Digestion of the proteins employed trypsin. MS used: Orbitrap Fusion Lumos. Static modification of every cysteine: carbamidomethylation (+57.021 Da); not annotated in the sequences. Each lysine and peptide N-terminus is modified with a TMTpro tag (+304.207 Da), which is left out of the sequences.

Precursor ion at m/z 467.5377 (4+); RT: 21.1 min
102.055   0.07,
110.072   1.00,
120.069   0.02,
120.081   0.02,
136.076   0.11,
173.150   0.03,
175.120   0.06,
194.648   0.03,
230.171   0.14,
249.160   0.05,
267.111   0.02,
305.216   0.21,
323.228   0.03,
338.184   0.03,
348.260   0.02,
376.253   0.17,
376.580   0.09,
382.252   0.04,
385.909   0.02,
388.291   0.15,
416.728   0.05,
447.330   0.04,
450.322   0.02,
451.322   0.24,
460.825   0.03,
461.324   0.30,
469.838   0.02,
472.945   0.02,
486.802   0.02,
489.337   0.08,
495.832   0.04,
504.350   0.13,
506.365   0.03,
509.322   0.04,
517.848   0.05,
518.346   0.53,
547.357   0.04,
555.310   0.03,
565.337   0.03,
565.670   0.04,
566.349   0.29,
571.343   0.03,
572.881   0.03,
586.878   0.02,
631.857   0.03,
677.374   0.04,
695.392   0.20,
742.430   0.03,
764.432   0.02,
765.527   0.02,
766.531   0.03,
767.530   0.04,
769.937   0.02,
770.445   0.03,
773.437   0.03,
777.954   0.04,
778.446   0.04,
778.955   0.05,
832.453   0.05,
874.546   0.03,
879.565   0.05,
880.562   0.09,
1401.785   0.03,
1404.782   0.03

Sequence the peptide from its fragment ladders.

Precursor at m/z 467.5377 and 4+, hence neutral mass 1866.122 Da.

y series, reading in from the C-terminus, initial value water plus a proton (19.018):
y1 451.322: +432.304 = K(+304.21)
y2 566.349: +115.027 = D
y3 695.392: +129.043 = E
y4 832.453: +137.061 = H
Delta mass, final y ion to intact peptide (MH+): 1034.68 = a gap, left open

Reading the b ions from the N-terminus, with a proton (1.007) as the start:
b1 376.253: +375.246 = A with the terminal +304.21
b2 489.337: +113.084 = L/I

b 489.337 plus y 832.453 differs from the neutral mass plus two protons by 546.35 = a mass that would fit K(+304.21) + N

Combined: AL{546.35}HEDK. These steps give only the mass of each gap. Each L may be isoleucine.

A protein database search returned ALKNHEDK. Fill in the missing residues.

546.35 Da is K[+304.2071]N, whose residues add up to 546.345.
Total: 1866.114 Da calculated, 1866.122 Da from the precursor.

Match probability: 0.99
Assignments: y1 (451.322); y2 (566.349); y3 (695.392); y4 (832.453); y4++ (416.728); b1 (376.253); b2 (489.337); b3++ (461.324); b4++ (518.346); b5++ (586.878); b7+++ (472.945); a1 (348.260); int(HE) (267.111); int(KN) (547.357); immonium E (102.055); immonium H (110.072); whole tag (305.216)